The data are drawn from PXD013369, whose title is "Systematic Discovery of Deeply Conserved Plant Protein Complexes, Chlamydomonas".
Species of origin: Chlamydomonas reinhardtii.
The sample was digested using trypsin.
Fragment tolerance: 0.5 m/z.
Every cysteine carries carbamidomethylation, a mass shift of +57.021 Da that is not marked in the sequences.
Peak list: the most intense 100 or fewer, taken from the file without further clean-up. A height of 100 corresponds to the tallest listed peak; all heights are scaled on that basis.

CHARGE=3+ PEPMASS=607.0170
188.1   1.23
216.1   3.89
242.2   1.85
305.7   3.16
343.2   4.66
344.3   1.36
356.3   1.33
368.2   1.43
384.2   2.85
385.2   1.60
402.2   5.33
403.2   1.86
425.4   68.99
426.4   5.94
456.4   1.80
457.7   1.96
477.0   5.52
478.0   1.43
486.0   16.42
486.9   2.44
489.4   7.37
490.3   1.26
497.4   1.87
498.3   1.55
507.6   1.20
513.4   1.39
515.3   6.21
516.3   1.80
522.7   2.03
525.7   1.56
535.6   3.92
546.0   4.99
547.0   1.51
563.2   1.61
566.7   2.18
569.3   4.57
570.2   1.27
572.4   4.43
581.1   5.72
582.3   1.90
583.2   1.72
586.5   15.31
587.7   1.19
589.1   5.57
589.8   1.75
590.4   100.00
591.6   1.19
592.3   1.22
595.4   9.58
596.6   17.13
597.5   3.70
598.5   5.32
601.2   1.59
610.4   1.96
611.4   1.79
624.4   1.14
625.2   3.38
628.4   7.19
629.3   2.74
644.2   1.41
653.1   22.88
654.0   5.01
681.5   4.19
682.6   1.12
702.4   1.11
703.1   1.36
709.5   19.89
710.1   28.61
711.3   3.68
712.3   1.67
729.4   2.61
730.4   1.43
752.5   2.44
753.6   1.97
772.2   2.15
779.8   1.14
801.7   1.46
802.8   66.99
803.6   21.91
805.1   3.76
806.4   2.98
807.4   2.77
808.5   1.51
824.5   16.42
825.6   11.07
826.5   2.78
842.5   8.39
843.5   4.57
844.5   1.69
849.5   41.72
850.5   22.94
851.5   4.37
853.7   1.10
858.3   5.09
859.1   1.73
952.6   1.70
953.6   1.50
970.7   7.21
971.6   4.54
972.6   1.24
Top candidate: NTWLLTLKPAAPPTAPK
Reliability: 99%
Modified residues: none
Molecular formula: C86H139N21O22
Calculated monoisotopic mass: 1818.0404 Da
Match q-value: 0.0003
Organism: Chlamydomonas reinhardtii
Order not shown by the fragments: N1-T2, A11-K17
Explained peaks: y9++ = 425.4 | y15++ = 802.8 | y9 = 849.5 | y9 M+1 = 850.5 | y13++ = 653.1 | y14++ = 709.5 | y12++ or b11-H2O++ = 596.6 | b8++ = 486.0 | b7-H2O = 824.5 | b7-H2O M+1 = 825.6 | b7 = 842.5 | y10++ = 489.4 | b8 = 970.7 | b5 = 628.4 | b4 = 515.3 | b3 = 402.2 | y11++ = 546.0 | b7 M+1 = 843.5 | b8 M+1 = 971.6 | y7 = 681.5 | b2 = 216.1 | b3-H2O = 384.2 | b5 M+1 = 629.3 | b6 = 729.4 | y8 = 752.5 | b3 M+1 = 403.2 | b4 M+1 = 516.3 | b6 M+1 = 730.4 | y7 M+1 = 682.6